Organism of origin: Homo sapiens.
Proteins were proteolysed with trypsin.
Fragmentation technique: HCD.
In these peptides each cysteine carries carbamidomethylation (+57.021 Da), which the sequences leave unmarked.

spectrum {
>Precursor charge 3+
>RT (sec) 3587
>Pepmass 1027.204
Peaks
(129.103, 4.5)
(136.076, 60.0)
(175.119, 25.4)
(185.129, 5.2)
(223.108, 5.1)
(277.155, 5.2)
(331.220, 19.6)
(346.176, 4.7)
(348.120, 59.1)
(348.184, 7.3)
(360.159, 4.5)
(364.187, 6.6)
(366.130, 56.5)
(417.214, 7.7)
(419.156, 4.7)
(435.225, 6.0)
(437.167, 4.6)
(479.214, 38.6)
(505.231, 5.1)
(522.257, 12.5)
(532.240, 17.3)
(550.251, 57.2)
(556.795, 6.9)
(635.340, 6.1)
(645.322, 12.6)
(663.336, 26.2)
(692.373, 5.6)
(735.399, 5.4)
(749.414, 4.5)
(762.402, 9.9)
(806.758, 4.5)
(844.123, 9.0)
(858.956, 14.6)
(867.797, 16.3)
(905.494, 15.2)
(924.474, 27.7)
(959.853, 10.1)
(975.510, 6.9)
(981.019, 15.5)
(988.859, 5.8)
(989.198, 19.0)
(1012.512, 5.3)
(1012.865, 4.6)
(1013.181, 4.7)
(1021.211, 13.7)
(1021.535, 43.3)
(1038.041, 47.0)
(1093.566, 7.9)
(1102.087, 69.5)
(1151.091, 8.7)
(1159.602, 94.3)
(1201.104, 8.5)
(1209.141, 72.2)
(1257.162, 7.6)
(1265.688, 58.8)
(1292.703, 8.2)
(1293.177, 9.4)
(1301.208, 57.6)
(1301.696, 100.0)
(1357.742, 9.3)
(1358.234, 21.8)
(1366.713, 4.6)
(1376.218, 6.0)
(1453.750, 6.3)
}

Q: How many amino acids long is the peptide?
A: Peptide length = 27 residues.

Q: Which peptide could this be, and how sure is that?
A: DSYLALVDKNIMGYIASLHELATTERR (0.99)

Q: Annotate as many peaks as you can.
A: 1159.602: y20(2+) | 1209.141: y21(2+) | 1102.087: y19(2+) | 136.076: Imm-Y | 348.120: b3-H2O | 1265.688: y22(2+) | 1301.208: y23(2+) | 550.251: b5 | 366.130: b3 | 1038.041: y18(2+) | 1021.535: prec-NH3(3+) | 479.214: b4 | 924.474: y16(2+) | 663.336: b6 | 175.119: y1 | 1358.234: y24(2+) isotope | 331.220: y2 | 989.198: y26(3+) isotope | 532.240: b5-H2O | 981.019: y17(2+) | 905.494: y24(3+) | 858.956: y15(2+) | 645.322: b6-H2O | 522.257: a5 | 959.853: y25(3+) | 762.402: b7 | 1357.742: y24(2+) | 1151.091: y20-NH3(2+) | 1201.104: b22-NH3(2+) | 1093.566: y19-NH3(2+) | 1257.162: y22-NH3(2+) | 556.795: y9(2+) | 364.187: int. SYL | 635.340: a6 | 435.225: int. SYLA | 988.859: y26(3+) | 692.373: y12(2+) | 277.155: int. YL | 185.129: int. LA | 346.176: int. SYL-H2O | 1366.713: y12-NH3